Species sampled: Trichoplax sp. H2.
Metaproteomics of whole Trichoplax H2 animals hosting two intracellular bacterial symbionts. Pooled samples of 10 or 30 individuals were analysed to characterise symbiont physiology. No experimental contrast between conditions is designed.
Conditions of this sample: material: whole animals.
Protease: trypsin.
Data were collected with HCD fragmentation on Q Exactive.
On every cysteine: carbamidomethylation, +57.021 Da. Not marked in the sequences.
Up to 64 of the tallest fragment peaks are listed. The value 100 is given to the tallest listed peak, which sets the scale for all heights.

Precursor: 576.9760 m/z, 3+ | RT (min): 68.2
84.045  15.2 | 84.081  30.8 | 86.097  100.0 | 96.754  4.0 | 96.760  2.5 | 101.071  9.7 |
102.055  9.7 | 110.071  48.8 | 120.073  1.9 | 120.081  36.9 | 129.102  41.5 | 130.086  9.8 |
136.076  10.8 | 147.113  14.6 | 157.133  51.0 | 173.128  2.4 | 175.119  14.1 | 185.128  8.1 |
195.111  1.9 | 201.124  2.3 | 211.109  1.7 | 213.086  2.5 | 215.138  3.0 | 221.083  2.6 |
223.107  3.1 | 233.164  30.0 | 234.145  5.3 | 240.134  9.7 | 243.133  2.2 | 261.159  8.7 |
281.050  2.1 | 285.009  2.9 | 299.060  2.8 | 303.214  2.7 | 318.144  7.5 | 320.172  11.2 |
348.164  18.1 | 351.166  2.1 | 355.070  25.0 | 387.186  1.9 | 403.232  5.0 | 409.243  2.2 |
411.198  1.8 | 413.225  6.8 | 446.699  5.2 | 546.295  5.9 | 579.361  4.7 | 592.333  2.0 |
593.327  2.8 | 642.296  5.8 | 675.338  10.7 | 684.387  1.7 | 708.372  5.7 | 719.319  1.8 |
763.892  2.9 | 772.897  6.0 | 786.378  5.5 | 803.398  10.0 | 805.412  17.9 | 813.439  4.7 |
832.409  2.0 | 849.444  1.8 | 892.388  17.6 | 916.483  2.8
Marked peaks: 147.11 (y1 +K), 303.21 (y2 +R), 546.30 (y4 +NE), 675.34 (y5 +E), 803.40 (y6 +Q), 916.48 (y7 +I), 708.37 (y11²⁺), 772.90 (y12²⁺ +E), 185.13 (b2 +AI), 684.39 (b6), 813.44 (b7 +E), 129.10 (y1-H2O), 130.09 (y1-NH3), 786.38 (y6-NH3), 763.89 (y12-H2O²⁺), 157.13 (a2), 387.19 (EKE internal), 84.05 (immonium E-H2O), 84.08 (immonium K-NH3), 86.10 (immonium L/I), 101.07 (immonium Q), 102.06 (immonium E)
Top hit: AIEKELEIQENERK
Estimated probability: 99%
Other possibilities: nothing close
Modified residues: none | Formula: C73H125N21O27 | Precursor error: +0.5 ppm | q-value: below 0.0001 | Protein match: Uncharacterized protein (TRIADDRAFT_25019, B3RXU7) | Position in protein: 571-584 | Neutral mass: 1727.906 Da